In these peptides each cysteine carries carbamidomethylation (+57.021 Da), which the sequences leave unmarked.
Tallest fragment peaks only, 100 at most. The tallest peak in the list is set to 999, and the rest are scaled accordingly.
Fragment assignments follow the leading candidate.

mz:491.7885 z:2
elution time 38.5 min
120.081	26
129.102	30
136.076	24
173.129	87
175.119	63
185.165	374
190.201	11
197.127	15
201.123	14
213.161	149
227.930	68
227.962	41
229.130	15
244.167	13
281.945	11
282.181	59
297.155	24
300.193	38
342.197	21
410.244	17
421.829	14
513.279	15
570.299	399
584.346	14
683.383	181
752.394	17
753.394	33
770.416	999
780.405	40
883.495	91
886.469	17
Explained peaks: {"770.416": "y8", "570.299": "y6", "185.165": "a2", "683.383": "y7", "213.161": "b2", "883.495": "y9", "173.129": "int LS-CO", "175.119": "y1", "282.181": "b3-H2O", "300.193": "b3", "753.394": "y8-NH3", "342.197": "y7^2", "513.279": "y5", "229.130": "y2-NH3", "201.123": "int LS"}
Peptide matches:
  VLSIGD(-h2o)GIAR (prob. 0.85)
Modified residues: dehydration on D6 | Elemental formula: C43H75N13O13 | Precursor error: +1.7 ppm | Intensity explained: 87% | Cleavages seen: 6 of 9 | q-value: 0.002 | Observed mass: 981.562 Da | Stretches of unproven order: D6-A9

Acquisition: The study's record names Mus musculus and Heterocephalus glaber. The enzyme used for digestion was trypsin. Mass spectrometer: Orbitrap Exploris 480. Fragmentation method: HCD.